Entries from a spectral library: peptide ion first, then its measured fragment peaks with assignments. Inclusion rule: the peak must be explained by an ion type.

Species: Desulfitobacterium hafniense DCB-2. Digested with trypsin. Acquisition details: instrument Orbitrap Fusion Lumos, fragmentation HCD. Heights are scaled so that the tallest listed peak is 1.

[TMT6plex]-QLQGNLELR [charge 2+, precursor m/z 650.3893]
```text
[158.094,0.189] <y1-NH3>
[175.121,0.632] <y1>
[230.172,0.987] <cleaved tag>
[271.179,0.202] <y2-NH3>
[288.205,1.000] <y2>
[358.232,0.599] <b1>
[471.318,0.439] <b2>
[599.377,0.337] <b3>
[641.872,0.204] <parent-NH3^2>
[701.405,0.227] <y6>
[742.449,0.203] <a5>
[770.442,0.572] <b5>
[829.458,0.200] <y7>
[883.532,0.317] <b6>
[942.549,0.346] <y8>
[1012.571,0.463] <b7>
```
Confidence in the match: 99%